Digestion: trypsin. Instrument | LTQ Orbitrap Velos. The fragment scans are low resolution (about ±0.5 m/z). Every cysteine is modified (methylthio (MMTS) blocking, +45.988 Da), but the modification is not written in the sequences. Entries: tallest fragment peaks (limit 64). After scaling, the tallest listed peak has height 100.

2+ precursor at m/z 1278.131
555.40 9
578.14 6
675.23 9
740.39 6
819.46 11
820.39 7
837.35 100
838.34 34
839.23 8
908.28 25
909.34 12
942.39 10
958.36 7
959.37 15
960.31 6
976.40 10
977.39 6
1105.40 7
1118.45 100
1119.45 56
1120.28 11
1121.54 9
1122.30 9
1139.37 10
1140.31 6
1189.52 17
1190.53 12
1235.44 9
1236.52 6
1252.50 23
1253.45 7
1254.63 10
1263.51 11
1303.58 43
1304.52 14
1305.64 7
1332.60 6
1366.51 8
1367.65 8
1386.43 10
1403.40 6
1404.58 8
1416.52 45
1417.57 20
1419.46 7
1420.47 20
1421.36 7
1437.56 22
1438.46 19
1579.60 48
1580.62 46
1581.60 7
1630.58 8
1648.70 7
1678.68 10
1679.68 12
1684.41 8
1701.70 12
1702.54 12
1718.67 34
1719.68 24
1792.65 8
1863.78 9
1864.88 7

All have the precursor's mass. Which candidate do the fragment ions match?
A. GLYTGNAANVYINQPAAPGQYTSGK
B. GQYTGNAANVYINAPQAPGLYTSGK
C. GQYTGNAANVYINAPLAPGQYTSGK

GQYTGNAANVYINAPLAPGQYTSGK, labeled C. Matches among the b and y ions: 5 for A, 14 for B and 18 for C.

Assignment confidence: 0.99
Marked peaks: b7-17 at 675.23, y7 at 740.39, y8 at 837.35, y8 isotope at 838.34, y9 at 908.28, y9 isotope at 909.34, b10-18 at 958.36, b10-17 at 959.37, b10-17 isotope at 960.31, b10 at 976.40, b10 isotope at 977.39, y11 at 1118.45, y11 isotope at 1119.45, b11-17 at 1122.30, b11 at 1139.37, b11 isotope at 1140.31, y12 at 1189.52, y12 isotope at 1190.53, b12-17 at 1235.44, b12-17 isotope at 1236.52, b12 at 1252.50, b12 isotope at 1253.45, y13 at 1303.58, y13 isotope at 1304.52, b13 at 1366.51, b13 isotope at 1367.65, y14 at 1416.52, y14 isotope at 1417.57, b14-18 at 1419.46, b14-17 at 1420.47, b14-17 isotope at 1421.36, b14 at 1437.56, b14 isotope at 1438.46, y15 at 1579.60, y15 isotope at 1580.62, b16-17 at 1630.58, y16 at 1678.68, y16 isotope at 1679.68, b17-17 at 1701.70, b17-17 isotope at 1702.54, b17 at 1718.67, b17 isotope at 1719.68, y18 at 1863.78, y18 isotope at 1864.88